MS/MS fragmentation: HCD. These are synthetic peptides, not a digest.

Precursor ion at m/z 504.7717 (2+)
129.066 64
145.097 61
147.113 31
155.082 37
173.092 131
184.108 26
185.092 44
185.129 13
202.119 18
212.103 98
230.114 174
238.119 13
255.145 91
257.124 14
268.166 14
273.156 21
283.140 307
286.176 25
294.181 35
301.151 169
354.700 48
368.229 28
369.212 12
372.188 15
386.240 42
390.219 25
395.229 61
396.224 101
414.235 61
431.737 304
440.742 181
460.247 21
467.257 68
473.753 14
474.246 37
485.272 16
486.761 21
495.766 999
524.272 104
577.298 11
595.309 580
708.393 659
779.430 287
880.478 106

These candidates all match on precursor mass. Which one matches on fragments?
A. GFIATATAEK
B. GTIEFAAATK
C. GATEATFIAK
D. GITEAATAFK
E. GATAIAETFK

Candidate E: GATAIAETFK.

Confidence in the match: 0.99
What each peak is:
495.766 → precursor-H2O^2
708.393 → y6
595.309 → y5
283.140 → b4-H2O
431.737 → y8-H2O^2
779.430 → y7
440.742 → y8^2
230.114 → b3
301.151 → b4
173.092 → AT internal
880.478 → y8
524.272 → y4
396.224 → b5-H2O
212.103 → b3-H2O
467.257 → b6-H2O
129.066 → b2
414.235 → b5
145.097 → AT-CO internal
395.229 → y3
354.700 → y6^2
386.240 → a5
155.082 → AT-H2O internal
294.181 → y2
147.113 → y1
286.176 → TAI internal
390.219 → y7^2
273.156 → a4
202.119 → a3
485.272 → b6
268.166 → TAI-H2O internal
185.129 → AI internal
577.298 → y5-H2O